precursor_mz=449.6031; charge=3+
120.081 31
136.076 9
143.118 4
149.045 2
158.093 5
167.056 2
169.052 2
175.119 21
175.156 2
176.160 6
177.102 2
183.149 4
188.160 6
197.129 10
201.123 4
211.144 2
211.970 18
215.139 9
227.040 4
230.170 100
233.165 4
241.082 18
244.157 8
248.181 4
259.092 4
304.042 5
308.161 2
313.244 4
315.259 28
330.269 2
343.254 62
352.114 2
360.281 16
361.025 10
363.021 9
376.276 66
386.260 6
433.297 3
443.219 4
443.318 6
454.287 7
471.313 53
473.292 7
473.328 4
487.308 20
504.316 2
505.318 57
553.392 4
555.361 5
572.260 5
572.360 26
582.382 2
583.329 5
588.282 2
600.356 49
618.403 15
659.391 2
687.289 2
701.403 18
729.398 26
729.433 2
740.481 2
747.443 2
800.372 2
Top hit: (+229.16)-IQEELEK(+229.16), 0.98
Modifications: a TMT 6/10/11-plex tag on the N-terminus and a TMT 6/10/11-plex tag on K7
Elemental formula: C54[13C]8H105N11[15N]2O19
Monoisotopic mass: 1345.7859 Da
Precursor mass error: +1.2 ppm
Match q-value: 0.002
Measured neutral mass: 1345.787 Da
Matched peaks: 230.170 -> intact tag, 241.082 -> internal EE-H2O, 244.157 -> y2-H2O++, 259.092 -> internal EE, 315.259 -> a1, 343.254 -> b1, 376.276 -> y1, 443.318 -> a2, 454.287 -> b2-NH3, 471.313 -> b2, 487.308 -> y2-H2O, 505.318 -> y2, 572.360 -> a3, 583.329 -> b3-NH3, 600.356 -> b3, 618.403 -> y3, 701.403 -> a4, 729.398 -> b4, 729.433 -> y4-H2O, 747.443 -> y4

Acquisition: Species sampled: Mus musculus. Sample conditions: material: liver. The protease used was trypsin. MS used: Q Exactive HF.